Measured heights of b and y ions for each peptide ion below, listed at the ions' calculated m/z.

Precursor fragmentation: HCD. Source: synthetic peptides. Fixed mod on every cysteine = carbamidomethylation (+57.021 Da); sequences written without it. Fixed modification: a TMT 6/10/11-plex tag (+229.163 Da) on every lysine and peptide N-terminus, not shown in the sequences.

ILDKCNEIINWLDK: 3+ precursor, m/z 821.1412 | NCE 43
343.254 38 b1
376.276 100 y1
456.338 13 b2
464.815 6 b4^2
491.303 33 y2
544.831 5 b5^2
571.365 42 b3
601.852 23 b6^2
604.387 25 y3
666.373 74 b7^2
722.915 19 b8^2
779.457 6 b9^2
790.466 12 y4
836.479 7 b10^2
904.509 12 y5
928.623 1 b4
1017.593 6 y6
1130.677 2 y7
1202.697 2 b6
1259.720 2 y8
1331.739 4 b7
1444.823 1 b8

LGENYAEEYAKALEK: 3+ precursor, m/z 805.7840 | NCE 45
343.254 65 b1
376.276 100 y1
400.276 35 b2
505.318 36 y2
523.852 6 y5^2
529.318 58 b3
559.371 3 y6^2
618.402 31 y3
640.903 5 y7^2
643.361 94 b4
689.440 44 y4
705.424 5 y8^2
805.464 12 y10^2
806.425 54 b5
863.956 8 b11^2
877.462 37 b6
1006.504 42 b7
1046.697 8 y5
1117.734 5 y6
1135.547 44 b8
1298.610 15 b9
1369.647 10 b10

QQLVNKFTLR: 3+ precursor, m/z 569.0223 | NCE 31
120.081 7 imm F
175.119 100 y1
288.203 8 y2
358.229 27 b1
389.251 5 y3
447.292 4 y5^2
486.287 27 b2
504.314 8 y6^2
536.319 7 y4
553.848 10 y7^2
585.374 39 b6^2
599.371 27 b3
610.390 15 y8^2
658.908 33 b7^2
674.419 43 y9^2
698.440 10 b4
709.432 58 b8^2
765.974 73 b9^2
812.483 3 b5
893.577 2 y5
1007.620 4 y6
1106.688 2 y7
1219.772 1 y8
1347.831 2 y9

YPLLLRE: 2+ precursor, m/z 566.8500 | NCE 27
148.060 5 y1
304.162 4 y2
370.737 2 y6^2
393.234 100 b1
493.323 79 b6^2
530.330 3 y4
603.370 24 b3
643.414 2 y5
716.454 36 b4
740.466 74 y6
829.539 15 b5

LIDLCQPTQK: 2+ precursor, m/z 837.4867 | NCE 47
343.254 86 b1
376.276 28 y1
456.338 20 b2
504.334 11 y2
571.365 100 b3
605.382 8 y3
684.449 13 b4
702.435 18 y4
844.480 6 b5
972.539 2 b6

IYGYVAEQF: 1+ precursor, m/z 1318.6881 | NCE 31
294.145 3 y2
343.254 36 b1
506.318 30 b2
563.339 40 b3
726.402 100 b4
825.471 81 b5
896.508 56 b6
976.441 2 y8
1025.551 56 b7
1153.609 27 b8

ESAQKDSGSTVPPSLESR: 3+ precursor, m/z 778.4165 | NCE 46
175.119 48 y1
262.151 100 y2
344.685 4 y6^2
359.213 45 b1
391.194 5 y3
446.245 33 b2
501.803 13 b5^2
504.278 6 y4
517.282 29 b3
559.316 38 b6^2
591.310 19 y5
602.832 6 b7^2
631.343 16 b8^2
645.341 26 b4
674.859 34 b9^2
688.362 37 y6
725.383 42 b10^2
774.917 7 b11^2
785.415 75 y7
884.484 9 y8
1129.585 5 y11
1216.617 23 y12
1331.644 7 y13

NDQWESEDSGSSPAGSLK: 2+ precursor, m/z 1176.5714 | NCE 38
344.213 22 b1
376.276 67 y1
459.240 100 b2
489.360 22 y2
560.314 4 y10^2
576.392 17 y3
587.299 47 b3
633.413 30 y4
704.450 5 y5
773.378 25 b4
801.503 55 y6
888.535 15 y7
902.421 27 b5
975.567 6 y8
989.453 8 b6
1032.589 7 y9
1118.495 7 b7
1119.621 17 y10
1233.522 13 b8
1320.554 2 b9
1377.576 2 b10
1450.722 3 y13
1464.608 2 b11
1551.640 2 b12
1579.765 2 y14

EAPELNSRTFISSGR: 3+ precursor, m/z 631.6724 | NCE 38
175.119 61 y1
232.140 10 y2
319.172 14 y3
359.213 66 b1
406.204 53 y4
430.250 100 b2
462.257 6 y8^2
505.773 12 y9^2
519.289 33 y5
527.303 6 b3
562.794 7 y10^2
563.806 21 b8^2
614.330 12 b9^2
619.336 83 y11^2
656.345 99 b4
666.357 36 y6
683.857 3 y12^2
687.864 28 b10^2
732.384 32 y13^2
744.406 16 b11^2
767.405 45 y7
767.902 50 y14^2
769.429 24 b5
787.922 14 b12^2
831.438 7 b13^2
859.949 23 b14^2
883.472 10 b6
970.504 4 b7

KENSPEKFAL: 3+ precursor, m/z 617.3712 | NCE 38
132.102 5 y1
203.139 6 y2
294.218 22 b1^2
350.207 2 y3
358.739 68 b2^2
415.760 94 b3^2
459.276 100 b4^2
467.284 14 y6^2
507.803 5 b5^2
572.324 46 b6^2
587.428 8 b1
707.465 28 y4
716.471 6 b2
750.953 5 b7^2
824.487 2 b8^2
830.514 12 b3
836.508 11 y5
917.546 14 b4
933.561 52 y6
1020.593 13 y7
1134.636 11 y8
1143.641 6 b6
1263.678 6 y9